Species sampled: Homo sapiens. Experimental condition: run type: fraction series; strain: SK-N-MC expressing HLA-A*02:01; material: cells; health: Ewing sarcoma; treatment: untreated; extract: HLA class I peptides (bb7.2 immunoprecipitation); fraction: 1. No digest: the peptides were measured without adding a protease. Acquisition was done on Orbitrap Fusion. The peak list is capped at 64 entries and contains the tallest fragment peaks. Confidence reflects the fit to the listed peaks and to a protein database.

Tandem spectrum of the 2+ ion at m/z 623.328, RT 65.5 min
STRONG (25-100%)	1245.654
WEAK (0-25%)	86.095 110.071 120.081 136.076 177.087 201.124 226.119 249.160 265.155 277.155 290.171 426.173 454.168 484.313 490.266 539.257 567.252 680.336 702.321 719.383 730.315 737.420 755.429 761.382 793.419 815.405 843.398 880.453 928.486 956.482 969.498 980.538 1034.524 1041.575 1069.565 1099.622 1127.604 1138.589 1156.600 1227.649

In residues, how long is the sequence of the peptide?
Length: 11 residues.

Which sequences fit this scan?
1. YLSDNHILISA - 99%

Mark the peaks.
177.09,y(2)
290.17,y(3)
969.50,y(9)
277.16,b(2)
730.32,b(6)
843.40,b(7)
956.48,b(8)
1069.57,b(9)
1156.60,b(10)
1138.59,b(10)-H2O
249.16,a(2)
702.32,a(6)
815.41,a(7)
928.49,a(8)
1041.58,a(9)
1245.65,prec
454.17,internal-SDNH
86.10,immonium L/I
110.07,immonium H
136.08,immonium Y
Further peaks fit a co-eluting peptide: KLLEPSSPQFV [z=2] - y(2) 265.16, b(4) 484.31, y(4) 490.27, b(7) 755.43, y(7) 761.38, b(9) 980.54, b(10) 1127.60